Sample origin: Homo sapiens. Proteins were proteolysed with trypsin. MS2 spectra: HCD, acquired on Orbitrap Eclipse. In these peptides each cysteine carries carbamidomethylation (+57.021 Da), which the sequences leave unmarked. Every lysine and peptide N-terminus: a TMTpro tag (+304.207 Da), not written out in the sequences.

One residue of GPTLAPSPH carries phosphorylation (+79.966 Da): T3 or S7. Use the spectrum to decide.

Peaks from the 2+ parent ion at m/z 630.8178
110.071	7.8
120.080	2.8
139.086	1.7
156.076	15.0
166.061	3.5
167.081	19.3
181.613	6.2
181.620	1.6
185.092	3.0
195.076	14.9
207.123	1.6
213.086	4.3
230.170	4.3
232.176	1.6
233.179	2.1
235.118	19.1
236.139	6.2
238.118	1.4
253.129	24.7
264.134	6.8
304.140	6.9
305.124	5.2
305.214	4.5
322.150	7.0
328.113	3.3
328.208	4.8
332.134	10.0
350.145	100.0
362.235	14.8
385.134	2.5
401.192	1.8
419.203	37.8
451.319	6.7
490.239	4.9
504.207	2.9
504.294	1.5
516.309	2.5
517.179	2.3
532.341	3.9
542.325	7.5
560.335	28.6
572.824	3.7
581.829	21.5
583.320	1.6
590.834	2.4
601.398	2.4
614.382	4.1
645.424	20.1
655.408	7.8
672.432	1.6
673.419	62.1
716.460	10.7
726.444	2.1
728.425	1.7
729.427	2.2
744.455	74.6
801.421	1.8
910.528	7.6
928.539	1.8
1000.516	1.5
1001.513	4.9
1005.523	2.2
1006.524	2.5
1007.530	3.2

Checked against b3 at 560.335, b4 at 673.419 and b5 at 744.455: S7 fits, no fit for T3. The answer is S7, corresponding to GPTLAPS[Phospho]PH.

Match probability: 0.99
Ions assigned: y1 = 156.076; y2 = 253.129; y4 = 517.179; b1 = 362.235; b3 = 560.335; b4 = 673.419; b5 = 744.455; y2-H2O = 235.118; y3-H3PO4 = 322.150; y4-H3PO4 = 419.203; y5-H3PO4 = 490.239; y8-H3PO4 = 801.421; b3-H2O = 542.325; b4-H2O = 655.408; b5-H2O = 726.444; b7-H3PO4 = 910.528; a3 = 532.341; a4 = 645.424; a5 = 716.460; parent-H3PO4²⁺ = 581.829; imm H = 110.071; intact tag = 305.214